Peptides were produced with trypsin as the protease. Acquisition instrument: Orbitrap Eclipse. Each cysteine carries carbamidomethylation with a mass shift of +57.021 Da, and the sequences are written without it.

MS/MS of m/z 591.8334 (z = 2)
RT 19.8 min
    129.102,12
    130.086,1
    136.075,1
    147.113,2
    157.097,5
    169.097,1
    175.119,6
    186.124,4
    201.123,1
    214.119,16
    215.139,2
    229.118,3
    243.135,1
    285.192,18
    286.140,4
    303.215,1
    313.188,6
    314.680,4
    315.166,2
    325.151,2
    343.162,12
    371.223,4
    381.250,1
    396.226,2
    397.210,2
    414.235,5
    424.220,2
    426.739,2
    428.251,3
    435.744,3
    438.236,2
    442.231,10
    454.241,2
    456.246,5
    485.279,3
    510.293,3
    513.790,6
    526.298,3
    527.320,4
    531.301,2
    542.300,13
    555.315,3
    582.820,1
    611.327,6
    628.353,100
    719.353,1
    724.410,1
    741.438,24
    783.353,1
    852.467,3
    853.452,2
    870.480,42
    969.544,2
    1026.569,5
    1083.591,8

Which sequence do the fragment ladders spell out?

A precursor at m/z 591.8334 with charge 2+ means a neutral mass of 1181.652 Da.

y series (read from the C-terminus; start 19.018, water plus a proton):
y1 175.119: +156.101 = R
y2 303.215: +128.096 = K
y4 531.301: +228.086 = a mass that would fit M + P, or N + N
y5 628.353: +97.052 = P
y6 741.438: +113.085 = L/I
y7 870.480: +129.042 = E
y8 969.544: +99.064 = V
y9 1026.569: +57.025 = G
y10 1083.591: +57.022 = G
Step from the last y ion to MH+: 99.07 = V

The b ions, taken from the N-terminus, build up from a proton (1.007):
b? 157.097: +156.090 = a mass that would fit R, or G + V
b? 214.119: +57.022 = G
b? 313.188: +99.069 = V
b? 442.231: +129.043 = E
b? 555.315: +113.084 = L/I

So far the sequence reads VGGVELP[gap 228.086]KR, with masses in place of the unread parts. Leu and Ile weigh the same, so both are written L.

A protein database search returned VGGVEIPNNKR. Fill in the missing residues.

228.086: NN, 228.086 by calculation
The whole peptide comes to 1181.652 Da, against 1181.652 measured.

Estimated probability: 0.99
Fragment ions:
175.119,y1
303.215,y2
531.301,y4
628.353,y5
314.680,y5++
741.438,y6
371.223,y6++
870.480,y7
435.744,y7++
969.544,y8
485.279,y8++
1026.569,y9
513.790,y9++
1083.591,y10
542.300,y10++
157.097,b2
214.119,b3
313.188,b4
442.231,b5
555.315,b6
611.327,y5-NH3
724.410,y6-NH3
852.467,y7-H2O
853.452,y7-NH3
426.739,y7-H2O++
424.220,b5-H2O
129.102,a2
186.124,a3
285.192,a4
414.235,a5
527.320,a6
201.123,int(VE-CO)
215.139,int(EI-CO)
229.118,int(VE)
243.135,int(EI)
286.140,int(GVE)
343.162,int(GGVE)
454.241,int(PNNK)